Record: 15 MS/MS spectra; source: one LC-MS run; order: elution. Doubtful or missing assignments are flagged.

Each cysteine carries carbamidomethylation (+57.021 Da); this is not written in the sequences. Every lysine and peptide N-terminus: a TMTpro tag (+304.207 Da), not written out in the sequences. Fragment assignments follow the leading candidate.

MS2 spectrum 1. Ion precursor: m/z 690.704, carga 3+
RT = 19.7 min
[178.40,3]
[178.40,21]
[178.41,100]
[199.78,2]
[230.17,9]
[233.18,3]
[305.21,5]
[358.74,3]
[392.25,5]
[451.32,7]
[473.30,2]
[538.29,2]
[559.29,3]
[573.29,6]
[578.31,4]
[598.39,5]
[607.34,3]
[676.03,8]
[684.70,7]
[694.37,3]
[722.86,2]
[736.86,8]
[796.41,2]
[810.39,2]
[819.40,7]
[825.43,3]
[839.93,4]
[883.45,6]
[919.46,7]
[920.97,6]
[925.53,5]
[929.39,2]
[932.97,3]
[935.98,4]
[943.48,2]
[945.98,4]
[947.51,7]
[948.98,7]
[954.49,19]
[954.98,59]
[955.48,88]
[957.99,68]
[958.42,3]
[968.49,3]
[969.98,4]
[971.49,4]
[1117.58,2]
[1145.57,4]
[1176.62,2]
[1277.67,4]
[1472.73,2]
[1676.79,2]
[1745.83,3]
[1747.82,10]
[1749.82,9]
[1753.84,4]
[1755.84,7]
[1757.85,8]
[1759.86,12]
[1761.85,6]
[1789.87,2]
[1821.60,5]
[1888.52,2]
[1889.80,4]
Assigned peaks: whole tag = 305.21, b1 = 392.25, y1 = 451.32, y6++ = 538.29, y2 = 598.39, b4 = 607.34, precursor-H2O+++ = 684.70, b5 = 694.37, y12++ = 796.41, y13++ = 839.93, y5 = 947.51, y7 = 1176.62, y8 = 1277.67, b12 = 1472.73
Match: SSGASVTTQPTEFK, carrying a sodium ion in place of a proton (+21.982 Da) at an undetermined site 0.40 / something unlisted 0.60
Observed mass: 2069.090 Da

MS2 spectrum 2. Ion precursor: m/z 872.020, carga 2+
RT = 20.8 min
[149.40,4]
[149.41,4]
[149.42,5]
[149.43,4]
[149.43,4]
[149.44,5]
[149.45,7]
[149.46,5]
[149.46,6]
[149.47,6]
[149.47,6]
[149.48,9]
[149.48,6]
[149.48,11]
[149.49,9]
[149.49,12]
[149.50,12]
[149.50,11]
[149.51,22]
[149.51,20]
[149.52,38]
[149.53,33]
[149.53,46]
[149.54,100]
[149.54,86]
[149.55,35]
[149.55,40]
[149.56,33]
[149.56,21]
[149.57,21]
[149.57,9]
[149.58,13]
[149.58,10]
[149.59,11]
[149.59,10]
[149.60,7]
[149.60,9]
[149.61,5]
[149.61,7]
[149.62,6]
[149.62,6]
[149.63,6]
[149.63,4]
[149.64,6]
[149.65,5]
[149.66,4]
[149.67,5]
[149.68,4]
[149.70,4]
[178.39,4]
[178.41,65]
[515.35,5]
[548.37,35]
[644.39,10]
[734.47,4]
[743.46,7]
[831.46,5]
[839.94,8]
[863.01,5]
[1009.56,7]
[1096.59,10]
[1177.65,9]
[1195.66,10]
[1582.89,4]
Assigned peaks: b2 = 515.35, y2 = 548.37, b3 = 644.39, y4 = 734.47, b4 = 743.46, precursor-H2O++ = 863.01, b6 = 1009.56, b7 = 1096.59, b8-H2O = 1177.65, b8 = 1195.66
Match: PIEVEHSVPK 0.75 / something unlisted 0.25
Observed mass: 1742.025 Da

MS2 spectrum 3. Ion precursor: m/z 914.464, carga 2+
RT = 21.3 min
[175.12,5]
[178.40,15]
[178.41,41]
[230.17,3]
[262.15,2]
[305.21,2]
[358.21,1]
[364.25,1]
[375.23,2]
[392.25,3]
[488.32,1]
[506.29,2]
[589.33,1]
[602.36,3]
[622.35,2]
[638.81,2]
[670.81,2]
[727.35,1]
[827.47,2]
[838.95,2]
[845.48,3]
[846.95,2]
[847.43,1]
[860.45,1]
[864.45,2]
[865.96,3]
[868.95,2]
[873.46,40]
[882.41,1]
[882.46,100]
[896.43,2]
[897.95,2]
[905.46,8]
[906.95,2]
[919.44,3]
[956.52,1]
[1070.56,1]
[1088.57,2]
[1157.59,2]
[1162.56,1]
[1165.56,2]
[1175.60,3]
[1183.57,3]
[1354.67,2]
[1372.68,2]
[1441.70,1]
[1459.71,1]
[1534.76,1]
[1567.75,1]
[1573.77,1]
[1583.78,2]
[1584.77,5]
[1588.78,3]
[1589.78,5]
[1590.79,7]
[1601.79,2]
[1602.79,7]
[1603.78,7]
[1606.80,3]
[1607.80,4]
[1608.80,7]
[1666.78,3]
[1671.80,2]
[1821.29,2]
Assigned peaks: y1 = 175.12, y2 = 262.15, whole tag = 305.21, y3-NH3 = 358.21, a1 = 364.25, y3 = 375.23, b1 = 392.25, y4 = 488.32, b3 = 506.29, y5 = 602.36, precursor-H2O++ = 905.46
Match: SGGM(diox)SNELNNIISR 0.40 / something unlisted 0.60
Observed mass: 1826.913 Da

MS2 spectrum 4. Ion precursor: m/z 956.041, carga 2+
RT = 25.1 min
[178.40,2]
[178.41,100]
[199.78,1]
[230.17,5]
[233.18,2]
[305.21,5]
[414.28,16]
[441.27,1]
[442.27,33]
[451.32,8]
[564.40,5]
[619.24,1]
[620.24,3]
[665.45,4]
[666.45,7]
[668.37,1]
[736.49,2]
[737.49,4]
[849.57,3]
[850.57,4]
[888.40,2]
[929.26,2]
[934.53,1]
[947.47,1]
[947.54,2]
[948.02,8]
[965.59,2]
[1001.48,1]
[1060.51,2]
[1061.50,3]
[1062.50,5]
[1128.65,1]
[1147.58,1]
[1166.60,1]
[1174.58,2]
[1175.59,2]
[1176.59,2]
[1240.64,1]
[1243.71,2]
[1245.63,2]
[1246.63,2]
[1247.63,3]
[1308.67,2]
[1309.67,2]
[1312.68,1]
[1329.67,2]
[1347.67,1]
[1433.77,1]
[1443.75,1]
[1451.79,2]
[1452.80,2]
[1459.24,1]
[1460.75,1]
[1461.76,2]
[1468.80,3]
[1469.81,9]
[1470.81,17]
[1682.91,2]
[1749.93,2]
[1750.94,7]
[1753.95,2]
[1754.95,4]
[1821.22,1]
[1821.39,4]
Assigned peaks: whole tag = 305.21, a1 = 414.28, b1 = 442.27, y1 = 451.32, y2 = 564.40, internal-PENYD = 619.24, internal-PENYD 13C = 620.24, y3 = 665.45, y3 13C = 666.45, b3 = 668.37, y4 = 736.49, y4 13C = 737.49, y5 = 849.57, y5 13C = 850.57, b6 = 1060.51, b6 13C = 1061.50, b6 13C2 = 1062.50
Match: HPENYDLATLK selected as M+2 0.98
Intensity explained: 33%; Backbone bonds with an ion: 7 of 10; Observed mass: 1910.067 Da (M+2 peak)

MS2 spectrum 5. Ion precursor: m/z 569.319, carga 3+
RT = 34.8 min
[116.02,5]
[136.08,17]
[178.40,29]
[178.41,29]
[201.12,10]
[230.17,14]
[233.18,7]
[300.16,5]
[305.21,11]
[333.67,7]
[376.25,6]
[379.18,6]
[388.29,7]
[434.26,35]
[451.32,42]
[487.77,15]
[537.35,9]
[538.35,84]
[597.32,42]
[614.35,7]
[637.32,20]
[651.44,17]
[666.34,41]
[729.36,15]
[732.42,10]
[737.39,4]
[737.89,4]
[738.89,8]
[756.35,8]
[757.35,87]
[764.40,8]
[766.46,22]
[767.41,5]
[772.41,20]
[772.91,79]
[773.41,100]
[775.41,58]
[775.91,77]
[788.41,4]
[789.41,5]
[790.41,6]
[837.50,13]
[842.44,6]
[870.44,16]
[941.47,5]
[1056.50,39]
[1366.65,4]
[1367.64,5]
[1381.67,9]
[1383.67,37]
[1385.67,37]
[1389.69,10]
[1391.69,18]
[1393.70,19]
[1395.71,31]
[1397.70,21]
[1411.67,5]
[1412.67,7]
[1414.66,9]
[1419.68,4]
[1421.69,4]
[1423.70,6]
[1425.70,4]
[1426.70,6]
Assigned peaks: none
Match: unknown
Observed mass: 1704.935 Da

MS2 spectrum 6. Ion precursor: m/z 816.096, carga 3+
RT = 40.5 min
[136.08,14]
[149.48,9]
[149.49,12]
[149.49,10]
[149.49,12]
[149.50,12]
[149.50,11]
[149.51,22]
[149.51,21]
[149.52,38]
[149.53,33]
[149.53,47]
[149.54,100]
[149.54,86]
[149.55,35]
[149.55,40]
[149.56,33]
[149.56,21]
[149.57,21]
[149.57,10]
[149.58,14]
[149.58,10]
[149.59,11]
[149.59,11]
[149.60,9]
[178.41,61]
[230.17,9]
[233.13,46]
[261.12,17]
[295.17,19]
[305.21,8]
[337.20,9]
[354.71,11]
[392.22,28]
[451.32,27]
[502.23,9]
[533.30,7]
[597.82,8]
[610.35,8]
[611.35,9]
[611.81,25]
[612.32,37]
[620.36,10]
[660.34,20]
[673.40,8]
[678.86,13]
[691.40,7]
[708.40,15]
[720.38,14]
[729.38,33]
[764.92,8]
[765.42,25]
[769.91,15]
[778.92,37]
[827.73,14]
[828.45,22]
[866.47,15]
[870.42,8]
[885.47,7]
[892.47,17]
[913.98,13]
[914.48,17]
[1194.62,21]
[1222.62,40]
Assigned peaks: Imm-Y = 136.08, y2 = 295.17, whole tag = 305.21, y3 = 392.22, b7++ = 678.86, b8-H2O++ = 720.38, b8++ = 729.38, b9-H2O++ = 769.91, b9++ = 778.92, b10++ = 828.45, b12++ = 885.47, b13++ = 913.98, b13++ 13C = 914.48
Match: KDASEGCTVVGGGVQ(deam)PYL 0.75 / something unlisted 0.25
Observed mass: 2445.266 Da

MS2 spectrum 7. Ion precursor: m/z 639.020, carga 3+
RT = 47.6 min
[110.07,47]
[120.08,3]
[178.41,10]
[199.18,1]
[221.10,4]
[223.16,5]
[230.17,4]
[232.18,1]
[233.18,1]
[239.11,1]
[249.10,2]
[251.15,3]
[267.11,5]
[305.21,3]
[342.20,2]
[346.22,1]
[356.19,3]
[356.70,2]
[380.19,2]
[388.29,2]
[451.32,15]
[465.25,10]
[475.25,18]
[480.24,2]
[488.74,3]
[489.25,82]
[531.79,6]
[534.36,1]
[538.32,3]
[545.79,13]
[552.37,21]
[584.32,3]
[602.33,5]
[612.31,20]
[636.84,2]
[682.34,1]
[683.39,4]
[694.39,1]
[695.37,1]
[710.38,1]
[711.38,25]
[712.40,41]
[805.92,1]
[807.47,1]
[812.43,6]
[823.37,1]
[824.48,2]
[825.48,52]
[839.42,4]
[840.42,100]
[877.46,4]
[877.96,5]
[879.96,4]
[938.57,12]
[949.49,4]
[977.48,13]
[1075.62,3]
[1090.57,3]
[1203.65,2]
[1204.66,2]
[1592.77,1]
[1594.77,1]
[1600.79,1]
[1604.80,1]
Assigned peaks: Imm-H = 110.07, Imm-F = 120.08, internal-HI-CO = 223.16, internal-EH-CO = 239.11, internal-EH-H2O = 249.10, internal-HI = 251.15, internal-EH = 267.11, whole tag = 305.21, y3++ = 356.70, internal-EHI = 380.19, y1 = 451.32, b1 = 465.25, b5-H2O++ = 480.24, b5++ = 489.25, y2-H2O = 534.36, y6++ = 538.32, b6++ = 545.79, y2 = 552.37, a2 = 584.32, b7++ = 602.33, b2 = 612.31, b8++ = 682.34, a3 = 683.39, y3-H2O = 694.39, y3-NH3 = 695.37, b3 = 711.38, y3 = 712.40, y4-H2O = 807.47, a4 = 812.43, y4 = 825.48, b4 = 840.42, y5 = 938.57, a5 = 949.49, b5 = 977.48, y6 = 1075.62, b6 = 1090.57, b7 = 1203.65, y7 = 1204.66
Match: CFVEHILCTK 0.99
Intensity explained: 86%; Backbone bonds with an ion: 9 of 9; Observed mass: 1914.038 Da

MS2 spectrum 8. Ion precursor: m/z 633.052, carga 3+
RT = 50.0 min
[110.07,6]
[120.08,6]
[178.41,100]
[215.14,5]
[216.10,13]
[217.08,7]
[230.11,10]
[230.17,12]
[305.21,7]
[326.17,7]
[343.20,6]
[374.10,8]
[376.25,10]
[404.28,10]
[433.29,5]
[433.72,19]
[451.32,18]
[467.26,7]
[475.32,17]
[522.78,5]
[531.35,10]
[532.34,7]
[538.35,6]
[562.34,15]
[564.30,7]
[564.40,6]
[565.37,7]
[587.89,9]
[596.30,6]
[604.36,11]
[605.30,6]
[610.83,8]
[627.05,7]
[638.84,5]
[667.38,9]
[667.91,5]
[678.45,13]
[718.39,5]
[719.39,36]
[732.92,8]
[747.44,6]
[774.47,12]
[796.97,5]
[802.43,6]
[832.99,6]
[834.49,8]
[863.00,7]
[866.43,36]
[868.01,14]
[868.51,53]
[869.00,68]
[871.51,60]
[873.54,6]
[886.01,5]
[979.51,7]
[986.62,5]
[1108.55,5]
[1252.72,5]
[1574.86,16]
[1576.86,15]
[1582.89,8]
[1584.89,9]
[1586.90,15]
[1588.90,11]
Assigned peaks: none
Match: unidentified
Observed mass: 1896.134 Da

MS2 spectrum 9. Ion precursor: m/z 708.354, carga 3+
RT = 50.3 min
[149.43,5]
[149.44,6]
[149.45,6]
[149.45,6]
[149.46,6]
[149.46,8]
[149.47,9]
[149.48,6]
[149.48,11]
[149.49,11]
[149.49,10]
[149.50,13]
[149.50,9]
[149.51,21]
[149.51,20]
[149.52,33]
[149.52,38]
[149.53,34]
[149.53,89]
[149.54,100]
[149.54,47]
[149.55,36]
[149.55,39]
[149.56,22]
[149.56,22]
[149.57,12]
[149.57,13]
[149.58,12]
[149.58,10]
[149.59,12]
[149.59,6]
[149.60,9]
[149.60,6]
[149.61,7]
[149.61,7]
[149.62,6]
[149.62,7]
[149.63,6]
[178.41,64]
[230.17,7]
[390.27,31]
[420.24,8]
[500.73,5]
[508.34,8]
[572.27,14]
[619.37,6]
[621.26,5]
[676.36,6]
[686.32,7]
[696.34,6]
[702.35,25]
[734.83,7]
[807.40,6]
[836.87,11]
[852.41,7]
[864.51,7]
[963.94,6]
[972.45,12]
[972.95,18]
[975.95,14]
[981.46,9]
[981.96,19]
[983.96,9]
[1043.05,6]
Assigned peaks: none
Match: unassigned
Observed mass: 2122.040 Da

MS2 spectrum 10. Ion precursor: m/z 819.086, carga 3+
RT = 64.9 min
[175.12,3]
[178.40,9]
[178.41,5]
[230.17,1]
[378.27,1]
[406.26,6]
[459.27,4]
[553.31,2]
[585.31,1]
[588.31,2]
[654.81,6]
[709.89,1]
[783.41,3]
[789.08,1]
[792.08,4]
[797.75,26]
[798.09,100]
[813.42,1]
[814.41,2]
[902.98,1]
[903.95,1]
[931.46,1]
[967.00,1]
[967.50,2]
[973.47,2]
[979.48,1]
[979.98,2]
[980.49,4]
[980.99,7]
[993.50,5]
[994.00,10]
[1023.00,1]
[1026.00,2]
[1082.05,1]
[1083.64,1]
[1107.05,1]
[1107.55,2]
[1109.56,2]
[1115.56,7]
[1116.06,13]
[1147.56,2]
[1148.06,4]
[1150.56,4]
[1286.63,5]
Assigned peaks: y1 = 175.12, a1 = 378.27, b1 = 406.26, y4 = 459.27, y5 = 588.31, precursor-CH4SO+++ = 797.75, precursor-NH3+++ = 813.42, y8 = 973.47, y11 = 1286.63
Match: TPM(ox)GIVLDALEQQEEGINR plus a sodium ion in place of a proton (+21.982 Da), site not determined 0.40 / something unlisted 0.60
Observed mass: 2454.236 Da

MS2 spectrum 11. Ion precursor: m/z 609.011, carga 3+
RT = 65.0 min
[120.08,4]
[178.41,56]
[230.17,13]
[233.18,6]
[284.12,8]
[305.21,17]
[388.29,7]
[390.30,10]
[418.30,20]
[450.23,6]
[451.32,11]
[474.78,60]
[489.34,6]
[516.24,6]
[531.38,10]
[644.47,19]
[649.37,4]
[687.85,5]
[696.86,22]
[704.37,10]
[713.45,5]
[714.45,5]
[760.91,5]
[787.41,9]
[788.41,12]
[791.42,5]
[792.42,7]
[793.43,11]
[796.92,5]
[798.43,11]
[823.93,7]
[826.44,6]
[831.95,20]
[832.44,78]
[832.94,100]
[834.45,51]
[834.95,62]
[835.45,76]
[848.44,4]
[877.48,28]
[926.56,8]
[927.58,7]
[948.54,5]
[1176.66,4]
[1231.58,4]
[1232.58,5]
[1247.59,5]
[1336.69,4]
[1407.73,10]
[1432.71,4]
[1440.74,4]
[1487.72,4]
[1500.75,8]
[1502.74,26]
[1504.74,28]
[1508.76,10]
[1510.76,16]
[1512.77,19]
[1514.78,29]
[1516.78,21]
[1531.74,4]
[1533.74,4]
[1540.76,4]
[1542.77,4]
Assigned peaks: none
Match: no confident match
Observed mass: 1824.011 Da

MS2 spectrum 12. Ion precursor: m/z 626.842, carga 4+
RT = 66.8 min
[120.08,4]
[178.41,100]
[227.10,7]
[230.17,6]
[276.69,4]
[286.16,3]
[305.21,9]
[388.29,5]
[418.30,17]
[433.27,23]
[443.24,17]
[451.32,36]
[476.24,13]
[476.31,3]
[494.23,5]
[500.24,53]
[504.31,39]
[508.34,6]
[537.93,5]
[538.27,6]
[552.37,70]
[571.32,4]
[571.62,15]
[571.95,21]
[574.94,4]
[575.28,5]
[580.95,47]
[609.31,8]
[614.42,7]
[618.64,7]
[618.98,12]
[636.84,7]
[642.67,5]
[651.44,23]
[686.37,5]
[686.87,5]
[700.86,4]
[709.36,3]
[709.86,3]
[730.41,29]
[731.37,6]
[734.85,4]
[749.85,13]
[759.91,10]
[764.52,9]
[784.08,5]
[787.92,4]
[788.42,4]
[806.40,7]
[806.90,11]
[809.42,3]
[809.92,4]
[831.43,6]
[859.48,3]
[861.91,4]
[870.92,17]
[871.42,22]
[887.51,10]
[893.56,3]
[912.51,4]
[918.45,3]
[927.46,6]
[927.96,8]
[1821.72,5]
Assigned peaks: y2++ = 276.69, whole tag = 305.21, b1 = 433.27, y1 = 451.32, a2 = 476.31, b2 = 504.31, y2 = 552.37, y3 = 651.44, b4 = 730.41, y10++ = 731.37, y4 = 764.52, y11++ = 787.92, y11++ 13C = 788.42, y12++ = 831.43, y5 = 893.56, b6-H2O = 912.51
Match: QAPELSLSSQDLELVTK, carrying a calcium ion in place of two protons (+37.947 Da) at an undetermined site 0.90
Observed mass: 2503.339 Da

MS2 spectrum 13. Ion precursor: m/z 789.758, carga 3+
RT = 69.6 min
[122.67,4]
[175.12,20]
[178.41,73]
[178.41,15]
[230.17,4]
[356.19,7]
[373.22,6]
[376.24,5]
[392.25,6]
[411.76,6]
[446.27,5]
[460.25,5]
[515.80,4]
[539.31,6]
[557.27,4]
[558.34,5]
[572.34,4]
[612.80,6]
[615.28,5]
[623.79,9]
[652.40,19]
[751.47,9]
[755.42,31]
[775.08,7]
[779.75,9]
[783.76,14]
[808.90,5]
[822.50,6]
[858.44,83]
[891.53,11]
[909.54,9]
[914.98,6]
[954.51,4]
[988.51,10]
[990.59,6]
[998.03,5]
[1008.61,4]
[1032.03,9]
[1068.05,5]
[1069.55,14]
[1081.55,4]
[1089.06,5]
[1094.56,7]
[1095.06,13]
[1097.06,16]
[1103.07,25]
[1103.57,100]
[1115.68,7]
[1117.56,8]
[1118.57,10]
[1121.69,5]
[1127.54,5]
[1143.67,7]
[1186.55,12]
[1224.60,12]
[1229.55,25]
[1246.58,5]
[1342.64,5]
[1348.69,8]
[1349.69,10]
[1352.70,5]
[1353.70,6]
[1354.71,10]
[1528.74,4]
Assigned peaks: y1 = 175.12, y3-NH3 = 356.19, y3 = 373.22, b1 = 392.25, y4 = 460.25, b2 = 539.31, y5-NH3 = 557.27, y12-NH3++ = 615.28, y12++ = 623.79, b3 = 652.40, b4 = 751.47, precursor-H2O+++ = 783.76, y16++ = 808.90, b5 = 822.50, y8 = 858.44, b6-H2O = 891.53, b6 = 909.54, y18++ = 914.98, y19++ = 988.51, b7-H2O = 990.59, b7 = 1008.61, b8 = 1121.69, y12-NH3 = 1229.55, y12 = 1246.58, y13-NH3 = 1342.64, y15-NH3 = 1528.74
Match: SFLVASVLPGPDGNINSPTR plus a sodium ion in place of a proton (+21.982 Da), site not determined 0.90
Observed mass: 2366.252 Da

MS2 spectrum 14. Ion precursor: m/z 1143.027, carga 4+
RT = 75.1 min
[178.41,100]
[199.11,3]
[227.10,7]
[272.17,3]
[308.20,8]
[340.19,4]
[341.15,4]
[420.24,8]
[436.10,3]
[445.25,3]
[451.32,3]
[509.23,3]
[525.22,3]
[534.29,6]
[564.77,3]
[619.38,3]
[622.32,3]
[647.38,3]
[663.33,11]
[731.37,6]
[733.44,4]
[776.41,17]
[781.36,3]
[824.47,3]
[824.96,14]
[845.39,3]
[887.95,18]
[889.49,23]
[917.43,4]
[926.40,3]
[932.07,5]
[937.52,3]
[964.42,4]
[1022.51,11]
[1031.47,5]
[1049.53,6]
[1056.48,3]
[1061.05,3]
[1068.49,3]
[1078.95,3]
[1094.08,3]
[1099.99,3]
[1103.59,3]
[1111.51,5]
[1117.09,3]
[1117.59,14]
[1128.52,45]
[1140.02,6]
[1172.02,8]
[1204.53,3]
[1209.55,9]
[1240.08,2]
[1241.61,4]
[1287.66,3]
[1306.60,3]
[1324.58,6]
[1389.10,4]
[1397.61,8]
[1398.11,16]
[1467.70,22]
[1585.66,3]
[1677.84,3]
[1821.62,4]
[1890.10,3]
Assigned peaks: internal-PE-CO = 199.11, internal-PE = 227.10, y2 = 272.17, internal-PPL = 308.20, internal-LPE = 340.19, b1 = 420.24, internal-CCD = 436.10, internal-HCLN = 525.22, internal-PPLPE = 534.29, y9++ = 564.77, internal-PPLPEI = 647.38, b4 = 663.33, y5 = 731.37, b5 = 776.41, y15++ = 887.95, b6 = 889.49, y7 = 917.43, b21+++ = 932.07, b22+++ = 964.42, y8 = 1031.47, b7 = 1049.53, b16++ = 1078.95, y9-NH3 = 1111.51, y9 = 1128.52, b8 = 1209.55, y10 = 1241.61, b9 = 1324.58, b21-NH3++ = 1389.10, b21++ = 1397.61, b21++ 13C = 1398.11, y12 = 1467.70, b11 = 1585.66, y14 = 1677.84
Match: DGGELLCCDTCPSSYHIHCLNPPLPEIPNGEWLCPR selected as M+1 0.55 / DGGELLCCDTCPSSYHIHCLN(deam)PPLPEIPNGEWLCPR 0.40
The 1 Da shift has two readings: isotope or deamidation.
Observed mass: 4568.079 Da (M+1 peak)

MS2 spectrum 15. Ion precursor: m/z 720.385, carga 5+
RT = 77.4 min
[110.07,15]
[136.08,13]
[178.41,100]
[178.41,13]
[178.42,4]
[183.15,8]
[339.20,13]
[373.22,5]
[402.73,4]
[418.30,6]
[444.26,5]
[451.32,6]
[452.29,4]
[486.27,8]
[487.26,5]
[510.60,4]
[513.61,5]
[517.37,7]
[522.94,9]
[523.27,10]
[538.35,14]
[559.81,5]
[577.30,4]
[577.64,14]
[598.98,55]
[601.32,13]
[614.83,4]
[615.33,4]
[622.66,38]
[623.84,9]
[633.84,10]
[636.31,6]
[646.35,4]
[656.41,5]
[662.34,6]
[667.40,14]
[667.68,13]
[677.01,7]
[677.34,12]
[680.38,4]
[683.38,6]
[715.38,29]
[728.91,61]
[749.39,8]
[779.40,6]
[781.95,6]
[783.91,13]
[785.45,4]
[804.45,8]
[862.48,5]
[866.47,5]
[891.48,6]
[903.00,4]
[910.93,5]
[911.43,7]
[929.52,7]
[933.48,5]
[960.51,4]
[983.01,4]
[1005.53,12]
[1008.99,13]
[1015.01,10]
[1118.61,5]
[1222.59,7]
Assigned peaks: Imm-H = 110.07, Imm-Y = 136.08, internal-PLQ = 339.20, y4++ = 402.73, b1 = 418.30, y1 = 451.32, internal-IPLQ = 452.29, y10+++ = 486.27, b2 = 517.37, y2 = 538.35, y7++ = 559.81, y8-H2O++ = 614.83, y8-NH3++ = 615.33, y8++ = 623.84, y3 = 667.40, y9++ = 680.38, y10++ = 728.91, y11++ = 785.45, y4 = 804.45, y5 = 891.48, b14++ = 933.48, y6 = 1005.53, b15++ = 1015.01, y7 = 1118.61
Match: LVM(ox)GGPQQLYHLDAYIPLQINSHESK, carrying a sodium ion in place of a proton (+21.982 Da) at an undetermined site 0.85 / something unlisted 0.15
Observed mass: 3596.889 Da

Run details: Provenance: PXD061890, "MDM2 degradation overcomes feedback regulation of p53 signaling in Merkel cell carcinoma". The material is from Homo sapiens. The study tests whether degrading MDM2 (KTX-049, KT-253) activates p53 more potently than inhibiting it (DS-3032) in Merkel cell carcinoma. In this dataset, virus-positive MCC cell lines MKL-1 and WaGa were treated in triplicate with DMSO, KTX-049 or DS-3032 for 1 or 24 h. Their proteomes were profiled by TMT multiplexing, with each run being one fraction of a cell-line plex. Cells lysed in 8 M urea/EPPS, reduced (TCEP), alkylated (iodoacetamide), methanol-chloroform precipitated, trypsin digested, TMT labelled and fractionated; analysed on Orbitrap Fusion Lumos. The protease used was trypsin. Instrument: Orbitrap Fusion Lumos (fragmentation by HCD).